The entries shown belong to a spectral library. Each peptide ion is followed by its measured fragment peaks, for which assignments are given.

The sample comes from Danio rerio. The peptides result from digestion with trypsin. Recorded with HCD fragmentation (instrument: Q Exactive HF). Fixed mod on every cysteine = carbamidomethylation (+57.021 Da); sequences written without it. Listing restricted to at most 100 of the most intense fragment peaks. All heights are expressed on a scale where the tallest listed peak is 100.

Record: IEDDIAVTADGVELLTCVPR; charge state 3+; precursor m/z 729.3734
110.072 / 14;
120.081 / 25;
129.103 / 30;
131.082 / 13;
136.076 / 16;
146.060 / 47;
147.113 / 18;
157.134 / 8;
159.077 / 29;
159.092 / 11;
159.114 / 8;
173.129 / 28;
175.088 / 11;
175.119 / 18 "y1";
178.054 / 10;
185.129 / 15;
187.108 / 12;
199.181 / 15;
201.124 / 46;
215.140 / 34 "a2";
219.077 / 100;
227.176 / 14;
228.135 / 14;
229.119 / 10;
230.114 / 25;
233.165 / 9;
242.151 / 11;
243.133 / 19 "b2";
246.124 / 14;
256.130 / 12;
263.140 / 18;
272.173 / 45 "y2";
290.114 / 34;
297.157 / 14;
299.173 / 11;
313.188 / 38;
314.210 / 31;
315.169 / 12;
327.168 / 11;
357.191 / 9;
367.164 / 11;
368.193 / 11;
371.241 / 16 "y3";
377.146 / 44;
386.189 / 8;
415.185 / 10 "internal DDIA";
431.262 / 10;
438.202 / 10;
467.262 / 15;
471.275 / 9;
473.189 / 14 "b4";
476.215 / 16;
485.257 / 16;
499.268 / 17;
531.274 / 34 "y4";
544.224 / 9;
546.292 / 19;
556.288 / 9;
563.248 / 17;
570.332 / 14;
573.254 / 11;
581.310 / 9;
598.338 / 32;
610.353 / 10;
632.321 / 85 "y5";
643.295 / 13;
657.306 / 11 "b6";
659.370 / 14;
664.344 / 8;
669.370 / 38;
673.291 / 20;
684.392 / 8;
691.304 / 30;
700.397 / 11;
701.398 / 12;
745.405 / 59 "y6";
756.382 / 19 "b7";
768.445 / 36;
772.452 / 11;
779.372 / 15;
790.370 / 11;
858.323 / 11;
858.486 / 36 "y7";
861.432 / 8;
878.443 / 21;
896.496 / 9;
898.475 / 8;
901.501 / 21;
930.502 / 8;
965.523 / 12;
971.413 / 13;
974.505 / 11;
987.532 / 45 "y8";
991.502 / 9;
1032.544 / 47;
1084.499 / 20;
1100.509 / 9 "b11";
1145.629 / 15;
1216.635 / 13;
1258.687 / 12
Certainty: 0.99

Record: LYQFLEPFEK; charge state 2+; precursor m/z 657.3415
110.072 / 29;
120.081 / 51 "F immonium";
129.066 / 4;
129.103 / 30 "y1-H2O";
130.086 / 19 "y1-NH3";
136.076 / 100 "Y immonium";
143.118 / 7;
147.113 / 25 "y1";
157.134 / 13;
158.094 / 3;
159.091 / 6;
171.113 / 6;
173.129 / 22;
175.119 / 17;
181.098 / 7;
183.149 / 11;
184.073 / 5;
185.129 / 12;
185.166 / 6;
187.073 / 4;
187.108 / 4;
187.144 / 6;
197.129 / 4;
199.108 / 4;
199.181 / 6;
200.140 / 4;
201.124 / 14;
211.109 / 4;
211.145 / 9;
213.161 / 5;
215.140 / 9 "internal LE-CO";
216.099 / 6;
217.134 / 7 "internal PF-CO";
228.135 / 11;
229.119 / 6;
230.130 / 3;
231.115 / 6;
233.166 / 10 "internal FL-CO";
242.150 / 3;
243.136 / 8 "internal LE";
244.167 / 6;
245.129 / 8 "internal PF";
246.181 / 5;
248.140 / 9;
249.127 / 3;
249.160 / 63 "a2";
258.147 / 6 "y2-H2O";
261.160 / 7 "internal FL";
261.973 / 6;
275.101 / 3;
276.131 / 5;
276.160 / 5;
277.125 / 3;
277.156 / 16 "b2";
292.130 / 17 "internal YQ";
313.188 / 10;
372.194 / 8;
374.170 / 12 "internal EPF";
379.202 / 3;
389.220 / 4 "internal QFL";
405.215 / 12 "b3";
423.227 / 4 "y3";
427.729 / 8;
439.198 / 3 "internal YQF";
502.270 / 4 "y4-H2O";
507.264 / 3;
510.265 / 21 "y8-H2O++";
520.278 / 92 "y4";
543.811 / 5;
552.280 / 3 "b4";
572.322 / 8;
628.867 / 5;
631.308 / 18 "y5-H2O";
632.197 / 8;
649.322 / 15 "y5";
665.393 / 3;
670.387 / 22;
679.395 / 5;
682.419 / 3;
720.341 / 5;
721.409 / 5;
727.429 / 4;
735.930 / 4;
742.387 / 4;
745.279 / 4;
748.866 / 4;
757.401 / 7;
762.405 / 26 "y6";
833.422 / 6;
854.453 / 31;
909.474 / 49 "y7";
956.536 / 4;
987.392 / 3;
1001.520 / 14;
1019.516 / 5 "y8-H2O";
1020.500 / 25;
1037.535 / 19 "y8";
1043.561 / 9;
1112.568 / 7;
1200.584 / 5
Certainty: 0.99

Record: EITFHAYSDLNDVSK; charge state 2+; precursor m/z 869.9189
110.072 / 52 "H immonium";
120.082 / 34 "F immonium";
129.103 / 52 "y1-H2O";
132.815 / 15;
136.076 / 48 "Y immonium";
147.113 / 31 "y1";
169.135 / 24;
175.120 / 18;
177.682 / 16;
201.126 / 23;
215.139 / 37 "a2";
216.135 / 19 "y2-H2O";
228.138 / 17;
234.146 / 59 "y2";
243.133 / 19 "b2";
301.422 / 34;
313.153 / 19;
326.171 / 29 "b3-H2O";
327.733 / 18;
386.183 / 28 "internal TFH";
428.183 / 18;
538.197 / 16;
581.353 / 18;
600.315 / 24 "a5";
624.794 / 54 "y11++";
628.313 / 28 "b5";
675.364 / 20 "y6";
684.531 / 18;
699.346 / 41 "b6";
726.345 / 18;
748.859 / 34 "y13++";
815.943 / 43;
816.433 / 35;
841.503 / 100;
860.909 / 60 "precursor-H2O++";
877.428 / 38 "y8";
1040.477 / 80 "y9";
1064.477 / 30 "b9";
1111.526 / 84 "y10";
1248.578 / 36 "y11";
1309.183 / 19;
1406.619 / 34 "b12";
1611.760 / 22
Certainty: 0.99